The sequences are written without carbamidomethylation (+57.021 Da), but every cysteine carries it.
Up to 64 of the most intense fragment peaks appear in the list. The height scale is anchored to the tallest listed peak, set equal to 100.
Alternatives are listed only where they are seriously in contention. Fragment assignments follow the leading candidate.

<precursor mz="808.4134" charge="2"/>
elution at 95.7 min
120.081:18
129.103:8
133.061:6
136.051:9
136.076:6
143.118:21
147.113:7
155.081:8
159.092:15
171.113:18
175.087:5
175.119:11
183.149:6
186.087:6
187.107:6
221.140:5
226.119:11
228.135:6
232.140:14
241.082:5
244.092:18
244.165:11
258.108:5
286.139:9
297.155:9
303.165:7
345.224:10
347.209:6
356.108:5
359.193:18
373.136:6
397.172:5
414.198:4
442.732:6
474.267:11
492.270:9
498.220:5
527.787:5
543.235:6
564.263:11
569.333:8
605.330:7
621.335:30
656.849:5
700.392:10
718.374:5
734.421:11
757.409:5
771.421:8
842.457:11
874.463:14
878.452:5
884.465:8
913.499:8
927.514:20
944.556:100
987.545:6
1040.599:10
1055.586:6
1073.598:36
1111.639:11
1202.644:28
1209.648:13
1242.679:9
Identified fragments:
y1 175.119
y2 232.140
y3 345.224
y4 474.267
y5 621.335
y6 734.421
y8 944.556
y9 1073.598
y10 1202.644
b2 171.113
b3 286.139
b4 414.198
y9-18 1055.586
y11-18(2+) 656.849
b4-17 397.172
a2 143.118
int. DQ 244.092
int. QE 258.108
int. DQE 373.136
Imm-F 120.081
Call: GLDQEEPLIFEIGR (prob. 45%); GLDQEEPLLFEIGR (prob. 45%)

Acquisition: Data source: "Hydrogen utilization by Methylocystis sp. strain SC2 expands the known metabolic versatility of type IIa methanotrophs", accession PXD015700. This sample is of Methylocystis hydrogenophila origin. Sample conditions: strain: SC2; material: cells. enzyme=trypsin. Tandem mass spectra were obtained on Q Exactive.